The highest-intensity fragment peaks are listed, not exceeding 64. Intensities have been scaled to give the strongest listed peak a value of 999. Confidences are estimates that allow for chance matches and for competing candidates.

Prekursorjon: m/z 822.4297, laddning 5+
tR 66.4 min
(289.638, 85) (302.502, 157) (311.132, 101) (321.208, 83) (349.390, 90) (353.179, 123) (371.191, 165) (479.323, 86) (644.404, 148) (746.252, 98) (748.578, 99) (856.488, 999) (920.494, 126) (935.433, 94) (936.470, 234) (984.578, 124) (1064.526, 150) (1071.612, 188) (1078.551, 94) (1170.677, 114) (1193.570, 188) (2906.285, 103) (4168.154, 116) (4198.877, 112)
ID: [Carbamidomethyl]-KLHEEEIQELQAQIQEQHVQIDVDVSKPDLTAALR
Est. probability: 0.30
Other candidates: n/a
Peak assignments: EIQ-H2O internal = 353.179 | EIQ internal = 371.191 | y6 = 644.404 | y8 = 856.488 | y17++ = 920.494 | b7 = 936.470 | y9 = 984.578 | b8 = 1064.526 | y10 = 1071.612 | y11 = 1170.677 | b9 = 1193.570

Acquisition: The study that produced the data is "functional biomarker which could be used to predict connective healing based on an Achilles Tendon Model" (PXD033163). Sample source (organism): Homo sapiens. The sample: material: Achilles tendon biopsy; clinical group: acute Achilles tendon rupture; method: C18 nanoLC, Q Exactive HF, data-dependent HCD. Protein digestion was performed with trypsin. Acquired with HCD fragmentation.